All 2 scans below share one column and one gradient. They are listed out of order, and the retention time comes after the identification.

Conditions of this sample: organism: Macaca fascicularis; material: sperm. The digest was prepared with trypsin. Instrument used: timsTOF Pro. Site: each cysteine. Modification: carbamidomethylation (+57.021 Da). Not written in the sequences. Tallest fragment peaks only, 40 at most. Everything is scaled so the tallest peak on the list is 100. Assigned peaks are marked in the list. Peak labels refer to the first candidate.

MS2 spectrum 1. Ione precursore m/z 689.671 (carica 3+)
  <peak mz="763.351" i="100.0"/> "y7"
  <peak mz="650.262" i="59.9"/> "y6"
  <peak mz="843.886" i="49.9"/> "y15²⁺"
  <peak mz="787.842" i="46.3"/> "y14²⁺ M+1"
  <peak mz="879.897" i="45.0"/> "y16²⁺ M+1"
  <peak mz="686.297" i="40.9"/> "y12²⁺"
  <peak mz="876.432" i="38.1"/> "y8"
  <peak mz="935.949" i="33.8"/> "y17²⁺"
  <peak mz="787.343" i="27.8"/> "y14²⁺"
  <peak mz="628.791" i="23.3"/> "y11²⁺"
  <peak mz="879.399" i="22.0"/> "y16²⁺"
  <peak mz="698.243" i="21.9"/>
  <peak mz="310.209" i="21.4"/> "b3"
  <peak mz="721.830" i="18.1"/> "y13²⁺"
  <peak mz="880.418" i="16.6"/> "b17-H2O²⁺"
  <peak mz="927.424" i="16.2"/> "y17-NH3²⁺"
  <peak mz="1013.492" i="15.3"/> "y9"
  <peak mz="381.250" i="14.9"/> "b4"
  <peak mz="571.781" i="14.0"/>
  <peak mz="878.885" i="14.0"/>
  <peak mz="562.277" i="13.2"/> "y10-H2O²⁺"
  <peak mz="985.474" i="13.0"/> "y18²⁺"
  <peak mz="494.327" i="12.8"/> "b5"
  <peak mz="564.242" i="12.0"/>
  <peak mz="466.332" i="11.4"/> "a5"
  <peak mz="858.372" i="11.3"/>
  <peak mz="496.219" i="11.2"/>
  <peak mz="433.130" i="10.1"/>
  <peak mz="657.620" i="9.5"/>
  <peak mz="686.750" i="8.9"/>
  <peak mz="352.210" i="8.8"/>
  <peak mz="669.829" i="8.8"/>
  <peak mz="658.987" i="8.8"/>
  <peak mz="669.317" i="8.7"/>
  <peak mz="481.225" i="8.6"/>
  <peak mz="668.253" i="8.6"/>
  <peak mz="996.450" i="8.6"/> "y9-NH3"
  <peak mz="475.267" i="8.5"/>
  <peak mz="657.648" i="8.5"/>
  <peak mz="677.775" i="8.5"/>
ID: PVLALMADDQHIISGSEDR
Confidence: confident
RT: 48.0 min

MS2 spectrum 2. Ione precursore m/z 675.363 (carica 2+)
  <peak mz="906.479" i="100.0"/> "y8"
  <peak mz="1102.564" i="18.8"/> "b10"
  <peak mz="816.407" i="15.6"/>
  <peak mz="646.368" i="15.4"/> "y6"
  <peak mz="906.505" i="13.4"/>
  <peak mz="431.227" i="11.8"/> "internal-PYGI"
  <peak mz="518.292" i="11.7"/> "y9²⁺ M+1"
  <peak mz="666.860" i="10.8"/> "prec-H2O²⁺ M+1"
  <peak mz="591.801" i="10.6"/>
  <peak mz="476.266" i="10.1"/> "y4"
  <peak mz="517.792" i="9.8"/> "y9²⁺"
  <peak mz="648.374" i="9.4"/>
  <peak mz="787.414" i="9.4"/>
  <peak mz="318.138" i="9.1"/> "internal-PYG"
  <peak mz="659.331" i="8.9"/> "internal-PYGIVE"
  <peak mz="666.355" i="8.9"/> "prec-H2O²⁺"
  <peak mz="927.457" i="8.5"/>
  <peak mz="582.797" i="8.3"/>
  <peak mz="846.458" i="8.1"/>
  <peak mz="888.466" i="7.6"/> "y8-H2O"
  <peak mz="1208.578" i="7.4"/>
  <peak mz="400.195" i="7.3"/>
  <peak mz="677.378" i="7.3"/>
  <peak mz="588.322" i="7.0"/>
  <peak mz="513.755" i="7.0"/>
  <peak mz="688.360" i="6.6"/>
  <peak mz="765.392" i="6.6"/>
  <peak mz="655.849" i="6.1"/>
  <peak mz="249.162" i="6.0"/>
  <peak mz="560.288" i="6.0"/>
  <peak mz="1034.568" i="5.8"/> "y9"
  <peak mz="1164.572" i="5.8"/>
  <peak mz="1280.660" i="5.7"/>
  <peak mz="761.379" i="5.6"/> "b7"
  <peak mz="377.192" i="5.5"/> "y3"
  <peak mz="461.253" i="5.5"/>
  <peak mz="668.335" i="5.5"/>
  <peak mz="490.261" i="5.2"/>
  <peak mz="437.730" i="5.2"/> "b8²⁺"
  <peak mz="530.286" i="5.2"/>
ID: VSEKPYGIVETK
Confidence: confident
RT: 13.2 min